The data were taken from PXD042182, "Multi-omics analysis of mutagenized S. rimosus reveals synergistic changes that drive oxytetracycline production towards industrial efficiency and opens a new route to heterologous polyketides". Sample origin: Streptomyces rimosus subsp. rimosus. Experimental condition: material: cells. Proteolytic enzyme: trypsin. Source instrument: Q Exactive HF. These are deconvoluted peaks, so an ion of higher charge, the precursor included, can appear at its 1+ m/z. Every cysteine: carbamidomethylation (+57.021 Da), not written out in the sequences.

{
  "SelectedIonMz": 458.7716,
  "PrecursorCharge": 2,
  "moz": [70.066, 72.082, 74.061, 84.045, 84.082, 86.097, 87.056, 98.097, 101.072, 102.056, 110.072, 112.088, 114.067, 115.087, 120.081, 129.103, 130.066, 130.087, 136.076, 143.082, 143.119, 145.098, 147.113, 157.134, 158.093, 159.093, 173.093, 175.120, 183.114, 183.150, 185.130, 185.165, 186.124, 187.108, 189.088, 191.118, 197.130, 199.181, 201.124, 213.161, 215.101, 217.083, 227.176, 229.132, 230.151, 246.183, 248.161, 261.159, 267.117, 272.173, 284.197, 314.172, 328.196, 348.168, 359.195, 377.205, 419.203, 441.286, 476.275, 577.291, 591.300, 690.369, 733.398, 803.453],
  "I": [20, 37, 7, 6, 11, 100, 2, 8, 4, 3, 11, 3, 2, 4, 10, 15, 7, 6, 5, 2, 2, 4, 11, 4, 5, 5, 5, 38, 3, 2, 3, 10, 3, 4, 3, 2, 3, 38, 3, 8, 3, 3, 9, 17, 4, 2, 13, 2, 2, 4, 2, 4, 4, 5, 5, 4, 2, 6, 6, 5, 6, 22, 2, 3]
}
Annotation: 147.113 y1+ +K; 248.161 y2+ +T; 377.205 y3+ +E; 476.275 y4+ +V; 591.300 y5+ +D; 690.369 y6+ +V; 803.453 y7+ +I; 227.176 b2+ +LI; 129.103 y1-H2O+; 130.087 y1-NH3+; 230.151 y2-H2O+; 359.195 y3-H2O+; 199.181 a2+; 185.165 int. IV-CO; 187.108 int. VD-CO; 213.161 int. IV; 215.101 int. VD; 314.172 int. VDV; 72.082 imm V; 74.061 imm T; 84.045 imm E-H2O; 84.082 imm K-NH3; 86.097 imm L/I; 102.056 imm E
ID: LIVDVETK [high]
Molecular formula: C41H73N9O14 | Backbone bonds with an ion: 7 of 7 | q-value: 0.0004 | Source protein: DNA-directed RNA polymerase subunit alpha (rpoA, A0ABY3Z5Y0) | Location: 192-199 | Order taken from the database: none